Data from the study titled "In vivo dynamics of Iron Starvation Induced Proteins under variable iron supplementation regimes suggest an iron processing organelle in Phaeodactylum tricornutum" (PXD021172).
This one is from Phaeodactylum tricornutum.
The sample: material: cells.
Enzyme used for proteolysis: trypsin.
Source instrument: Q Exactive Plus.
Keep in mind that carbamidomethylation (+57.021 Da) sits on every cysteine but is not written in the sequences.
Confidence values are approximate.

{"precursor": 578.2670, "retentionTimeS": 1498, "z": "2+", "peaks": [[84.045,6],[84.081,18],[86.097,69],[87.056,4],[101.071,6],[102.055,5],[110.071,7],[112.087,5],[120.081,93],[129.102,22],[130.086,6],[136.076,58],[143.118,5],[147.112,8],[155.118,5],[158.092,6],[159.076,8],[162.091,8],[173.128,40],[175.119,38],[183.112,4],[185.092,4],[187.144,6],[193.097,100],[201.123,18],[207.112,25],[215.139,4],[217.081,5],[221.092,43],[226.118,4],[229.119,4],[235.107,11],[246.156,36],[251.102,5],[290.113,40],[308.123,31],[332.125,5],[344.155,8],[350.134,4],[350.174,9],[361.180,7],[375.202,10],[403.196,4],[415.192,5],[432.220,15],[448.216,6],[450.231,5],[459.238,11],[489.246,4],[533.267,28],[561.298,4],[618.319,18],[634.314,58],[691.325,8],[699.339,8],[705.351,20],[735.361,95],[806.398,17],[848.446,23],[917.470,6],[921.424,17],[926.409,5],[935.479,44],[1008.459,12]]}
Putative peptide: FSDTSGLSDAR (prob. 0.99)
Modifications: none; Mass error: -0.8 ppm; Share of listed intensity explained: 33%; Bonds covered: 10 of 10; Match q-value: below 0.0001; Source protein: L domain-like protein (PHATRDRAFT_45682, B7FYI4); Position in protein: 289-299; Order not shown by the fragments: none
Peaks accounted for: 86.097 is Imm-L/I; 112.087 is Imm-R-NH3; 120.081 is Imm-F; 158.092 is y1-NH3+; 175.119 is y1+; 207.112 is a2+; 235.107 is b2+; 246.156 is y2+; 332.125 is b3-H2O+; 344.155 is y3-NH3+; 350.134 is b3+; 361.180 is y3+; 448.216 is y4+; 561.298 is y5+; 618.319 is y6+; 705.351 is y7+; 806.398 is y8+; 921.424 is y9+; 1008.459 is y10+